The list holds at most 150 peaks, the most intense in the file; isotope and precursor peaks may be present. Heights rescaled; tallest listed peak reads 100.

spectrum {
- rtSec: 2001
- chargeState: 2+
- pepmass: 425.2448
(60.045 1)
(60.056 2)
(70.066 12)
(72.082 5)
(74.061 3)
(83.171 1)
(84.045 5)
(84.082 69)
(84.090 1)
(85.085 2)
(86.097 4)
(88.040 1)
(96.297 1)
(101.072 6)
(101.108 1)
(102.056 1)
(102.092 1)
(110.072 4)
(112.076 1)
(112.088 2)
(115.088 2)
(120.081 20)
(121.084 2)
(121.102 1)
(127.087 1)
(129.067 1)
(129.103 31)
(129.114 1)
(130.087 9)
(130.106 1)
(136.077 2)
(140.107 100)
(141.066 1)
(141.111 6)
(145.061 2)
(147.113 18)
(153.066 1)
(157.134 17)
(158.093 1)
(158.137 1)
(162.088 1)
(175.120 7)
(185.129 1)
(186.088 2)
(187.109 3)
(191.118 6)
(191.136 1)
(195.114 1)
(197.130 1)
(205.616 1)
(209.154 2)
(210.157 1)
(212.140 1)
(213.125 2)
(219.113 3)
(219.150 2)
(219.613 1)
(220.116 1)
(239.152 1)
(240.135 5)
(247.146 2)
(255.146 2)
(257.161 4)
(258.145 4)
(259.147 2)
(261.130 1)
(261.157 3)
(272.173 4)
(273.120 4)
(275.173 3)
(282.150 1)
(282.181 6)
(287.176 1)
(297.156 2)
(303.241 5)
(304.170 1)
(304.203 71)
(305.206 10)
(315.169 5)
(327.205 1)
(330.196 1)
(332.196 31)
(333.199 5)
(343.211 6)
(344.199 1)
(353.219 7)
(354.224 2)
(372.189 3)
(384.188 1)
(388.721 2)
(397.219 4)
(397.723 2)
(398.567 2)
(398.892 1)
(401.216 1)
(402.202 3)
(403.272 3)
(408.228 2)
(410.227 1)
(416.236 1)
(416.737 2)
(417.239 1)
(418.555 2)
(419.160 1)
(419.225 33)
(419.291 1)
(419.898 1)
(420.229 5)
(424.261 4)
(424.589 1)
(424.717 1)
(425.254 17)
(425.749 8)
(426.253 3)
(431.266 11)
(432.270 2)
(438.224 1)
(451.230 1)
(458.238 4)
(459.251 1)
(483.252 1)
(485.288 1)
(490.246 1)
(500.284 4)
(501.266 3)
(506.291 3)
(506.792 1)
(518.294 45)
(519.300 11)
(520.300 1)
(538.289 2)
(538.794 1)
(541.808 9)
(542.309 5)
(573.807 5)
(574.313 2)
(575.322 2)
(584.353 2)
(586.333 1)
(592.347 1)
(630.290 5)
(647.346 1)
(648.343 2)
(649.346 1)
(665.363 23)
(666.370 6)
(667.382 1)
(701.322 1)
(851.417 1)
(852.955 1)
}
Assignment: K(prop)FVSGQK, fairly high
Mods: propionylation on K1
Elemental formula: C39H64N10O11
Theoretical neutral mass: 848.4756 Da
Matched intensity: 59%
Cleavages seen: 6 of 6
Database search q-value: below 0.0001
Source protein: Cytochrome b-c1 complex subunit 2, mitochondrial (UQCRC2, P22695)
Location: 430-436
Taxon: Homo sapiens
Neutral mass: 848.475 Da
Order not fixed by the main ion series: none
What each peak is:
m/z 60.045: imm(S)
m/z 72.082: imm(V)
m/z 84.045: imm(Q-17)
m/z 84.082: imm(K-17)
m/z 85.085: imm(K-17) isotope
m/z 101.072: imm(Q)
m/z 101.108: imm(K)
m/z 120.081: imm(F)
m/z 121.084: imm(F) isotope
m/z 129.103: y1-18
m/z 130.087: y1-17
m/z 130.106: y1-18 isotope
m/z 145.061: int(SG)
m/z 147.113: y1
m/z 157.134: a1
m/z 158.093: int(GQ-28)
m/z 158.137: a1 isotope
m/z 186.088: int(GQ)
m/z 187.109: int(VS)
m/z 219.150: int(FV-28)
m/z 247.146: int(FV)
m/z 257.161: y2-18
m/z 258.145: y2-17
m/z 259.147: y2-17 isotope
m/z 273.120: int(SGQ)
m/z 275.173: y2
m/z 304.203: a2
m/z 305.206: a2 isotope
m/z 315.169: b2-17
m/z 332.196: b2
m/z 333.199: b2 isotope
m/z 372.189: int(VSGQ)
m/z 401.216: y4-18
m/z 402.202: y4-17
m/z 403.272: a3
m/z 416.737: precursor-17^2+
m/z 417.239: precursor-17^2+ isotope
m/z 419.225: y4
m/z 420.229: y4 isotope
m/z 431.266: b3
m/z 432.270: b3 isotope
m/z 500.284: b4-18
m/z 518.294: b4
m/z 519.300: b4 isotope
m/z 520.300: b4 2nd isotope
m/z 647.346: y6-18
m/z 648.343: y6-17
m/z 649.346: y6-17 isotope
m/z 665.363: y6
m/z 666.370: y6 isotope

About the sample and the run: The sample derives from Homo sapiens. Sample conditions: strain: U2OS; material: cells (histone gel bands from total extract). Enzymatic digestion was performed using trypsin. Fragmentation by HCD; spectra measured on Q Exactive HF.